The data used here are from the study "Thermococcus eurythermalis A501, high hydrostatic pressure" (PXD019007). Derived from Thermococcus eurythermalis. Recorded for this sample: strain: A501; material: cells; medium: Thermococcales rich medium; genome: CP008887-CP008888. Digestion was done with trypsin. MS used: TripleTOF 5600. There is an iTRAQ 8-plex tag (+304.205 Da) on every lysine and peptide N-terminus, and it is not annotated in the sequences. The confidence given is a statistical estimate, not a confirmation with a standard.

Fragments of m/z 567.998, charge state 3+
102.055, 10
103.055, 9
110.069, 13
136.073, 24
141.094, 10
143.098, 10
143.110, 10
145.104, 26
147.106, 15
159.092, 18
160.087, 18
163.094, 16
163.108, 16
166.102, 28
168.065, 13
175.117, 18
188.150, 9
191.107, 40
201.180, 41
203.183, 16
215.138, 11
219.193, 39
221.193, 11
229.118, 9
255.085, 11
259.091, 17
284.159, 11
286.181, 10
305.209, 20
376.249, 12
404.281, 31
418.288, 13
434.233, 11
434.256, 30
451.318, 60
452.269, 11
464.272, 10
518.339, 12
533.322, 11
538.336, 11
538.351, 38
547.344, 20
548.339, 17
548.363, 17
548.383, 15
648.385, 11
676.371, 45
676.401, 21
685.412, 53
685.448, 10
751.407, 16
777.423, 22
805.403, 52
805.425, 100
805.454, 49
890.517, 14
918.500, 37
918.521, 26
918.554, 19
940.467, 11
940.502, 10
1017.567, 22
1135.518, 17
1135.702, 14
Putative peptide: ELEELVFSK (very high)
Modified residues: only the fixed ones
Monoisotopic mass: 1700.9810 Da
Bonds covered: 8 of 8
Protein: Phosphopentomutase (TEU_03465, A0A097QSK5)
Observed mass: 1700.972 Da
Interpreted peaks:
imm E	102.055
b1	434.256
y1	451.318
y2	538.351
b2	547.344
a3	648.385
b3	676.371
y3	685.412
b4	805.425
a5	890.517
b5	918.500
b6	1017.567